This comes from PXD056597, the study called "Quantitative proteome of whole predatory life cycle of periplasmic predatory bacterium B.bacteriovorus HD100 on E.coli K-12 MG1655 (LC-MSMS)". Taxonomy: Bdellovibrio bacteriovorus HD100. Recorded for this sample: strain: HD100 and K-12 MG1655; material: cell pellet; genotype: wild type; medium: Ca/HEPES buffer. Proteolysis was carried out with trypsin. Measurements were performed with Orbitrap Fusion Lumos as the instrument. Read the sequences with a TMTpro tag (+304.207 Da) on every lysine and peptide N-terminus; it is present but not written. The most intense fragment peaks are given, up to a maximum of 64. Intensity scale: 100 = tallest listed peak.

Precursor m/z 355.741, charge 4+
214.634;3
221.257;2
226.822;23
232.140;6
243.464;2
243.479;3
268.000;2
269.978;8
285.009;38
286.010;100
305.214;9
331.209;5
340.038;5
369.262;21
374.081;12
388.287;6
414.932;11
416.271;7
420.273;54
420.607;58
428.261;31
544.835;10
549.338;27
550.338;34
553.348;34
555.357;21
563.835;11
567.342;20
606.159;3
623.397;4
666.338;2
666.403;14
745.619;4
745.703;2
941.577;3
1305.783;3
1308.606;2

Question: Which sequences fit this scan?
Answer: KVRPVGR (confidence 99%)

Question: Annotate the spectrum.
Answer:
ion	m/z
y4^2	214.634
y2	232.140
cleaved tag	305.214
y3	331.209
b1^2	369.262
y4	428.261
y6-NH3	666.403

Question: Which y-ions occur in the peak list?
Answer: y2, y3 and y4.

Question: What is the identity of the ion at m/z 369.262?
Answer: That peak, m/z 369.262, is b1^2: the first residue (K), charge 2+.